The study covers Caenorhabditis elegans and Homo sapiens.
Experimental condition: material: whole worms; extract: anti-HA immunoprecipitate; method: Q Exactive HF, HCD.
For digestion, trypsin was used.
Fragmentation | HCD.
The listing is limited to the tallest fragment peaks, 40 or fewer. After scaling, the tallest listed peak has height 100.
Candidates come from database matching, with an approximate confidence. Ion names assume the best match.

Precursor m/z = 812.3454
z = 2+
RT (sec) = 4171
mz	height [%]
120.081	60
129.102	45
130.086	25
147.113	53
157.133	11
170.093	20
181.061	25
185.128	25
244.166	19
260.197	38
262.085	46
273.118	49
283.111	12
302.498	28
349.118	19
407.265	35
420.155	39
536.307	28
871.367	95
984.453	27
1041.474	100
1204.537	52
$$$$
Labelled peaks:
* 120.081 = Imm-F
* 129.102 = y1-H2O
* 130.086 = y1-NH3
* 147.113 = y1
* 260.197 = y2
* 262.085 = internal NM(+15.99)
* 273.118 = b3
* 349.118 = internal SNM(+15.99)
* 407.265 = y3
* 420.155 = b4
* 536.307 = y4
* 871.367 = y7
* 984.453 = y8
* 1041.474 = y9
* 1204.537 = y10
Peptide call: ASNM(+15.99)YGIGC(+45.99)EEFLK (firm)
Monoisotopic mass: 1622.6779 Da; Precursor mass error: -1.0 ppm; Explained intensity: 84%; Bonds covered: 9 of 13; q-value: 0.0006; From protein: Myosin-4 (unc-54, P02566); Protein's organism: Caenorhabditis elegans; Observed mass: 1622.676 Da; Stretches of unproven order: A1-N3, G8-E10